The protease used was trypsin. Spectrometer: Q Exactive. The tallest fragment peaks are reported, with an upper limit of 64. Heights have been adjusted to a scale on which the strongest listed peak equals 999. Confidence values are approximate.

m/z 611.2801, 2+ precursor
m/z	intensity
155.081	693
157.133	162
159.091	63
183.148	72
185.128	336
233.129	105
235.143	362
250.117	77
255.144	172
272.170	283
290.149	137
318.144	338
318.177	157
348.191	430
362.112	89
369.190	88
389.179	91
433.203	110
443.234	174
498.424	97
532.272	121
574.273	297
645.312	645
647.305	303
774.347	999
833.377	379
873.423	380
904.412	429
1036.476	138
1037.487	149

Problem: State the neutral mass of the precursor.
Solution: It is 1220.546 Da, since (m/z − 1.00728) × 2 gives that value.

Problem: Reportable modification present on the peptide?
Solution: None.

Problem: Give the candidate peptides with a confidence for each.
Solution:
- GPYAWDVDGNK: high

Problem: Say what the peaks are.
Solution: 155.081: b2 | 159.091: immonium W | 290.149: a3 | 318.144: b3 | 318.177: y3 | 389.179: b4 | 433.203: y4 | 532.272: y5 | 647.305: y6 | 833.377: y7 | 904.412: y8

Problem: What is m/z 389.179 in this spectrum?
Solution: The m/z 389.179 peak is b4, meaning the first 4 residues (GPYA), charge 1+.

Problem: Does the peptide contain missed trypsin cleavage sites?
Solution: No.